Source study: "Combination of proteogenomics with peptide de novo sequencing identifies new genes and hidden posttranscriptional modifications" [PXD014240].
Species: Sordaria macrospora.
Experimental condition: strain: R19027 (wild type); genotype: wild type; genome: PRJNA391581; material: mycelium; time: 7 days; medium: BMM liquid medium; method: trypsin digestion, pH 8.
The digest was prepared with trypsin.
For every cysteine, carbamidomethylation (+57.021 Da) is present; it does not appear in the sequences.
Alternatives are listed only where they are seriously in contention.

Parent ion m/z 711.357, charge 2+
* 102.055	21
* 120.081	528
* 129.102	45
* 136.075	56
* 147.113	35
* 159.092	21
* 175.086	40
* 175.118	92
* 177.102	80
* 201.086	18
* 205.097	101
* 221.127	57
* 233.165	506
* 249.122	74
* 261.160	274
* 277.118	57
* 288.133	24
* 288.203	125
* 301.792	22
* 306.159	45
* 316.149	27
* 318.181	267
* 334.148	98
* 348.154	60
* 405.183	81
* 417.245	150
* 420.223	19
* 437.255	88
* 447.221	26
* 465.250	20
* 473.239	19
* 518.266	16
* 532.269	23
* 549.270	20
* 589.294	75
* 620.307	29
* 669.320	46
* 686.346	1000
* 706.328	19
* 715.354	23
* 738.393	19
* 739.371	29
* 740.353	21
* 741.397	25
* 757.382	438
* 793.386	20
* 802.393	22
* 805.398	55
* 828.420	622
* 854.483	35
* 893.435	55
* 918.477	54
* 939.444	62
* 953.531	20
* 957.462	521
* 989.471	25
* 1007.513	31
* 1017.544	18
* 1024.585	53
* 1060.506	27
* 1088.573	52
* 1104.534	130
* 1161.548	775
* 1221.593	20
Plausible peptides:
1. FLGFEAAPGDELR (high)
PTMs: none
Formula: C65H96N16O20
Share of listed intensity explained: 84%
Protein: Uncharacterized protein (SMACR_04390, A0A8S8ZSW1)
Location: 181-193
Cleavage: one end was not made by the enzyme
Stretches of unproven order: F1-L2
Labelled peaks: immonium E at 102.055, immonium F at 120.081, y1 at 175.118, internal GF-CO at 177.102, internal EA at 201.086, internal GF at 205.097, a2 at 233.165, internal FE-CO at 249.122, b2 at 261.160, internal FE at 277.118, y2 at 288.203, b3 at 318.181, internal FEA at 348.154, y3 at 417.245, a4 at 437.255, internal LGFE at 447.221, b4 at 465.250, y4 at 532.269, y5 at 589.294, y6-NH3 at 669.320, y6 at 686.346, y7-H2O at 739.371, y7-NH3 at 740.353, y7 at 757.382, y8 at 828.420, y9-H2O at 939.444, y9 at 957.462, y10 at 1104.534, y11 at 1161.548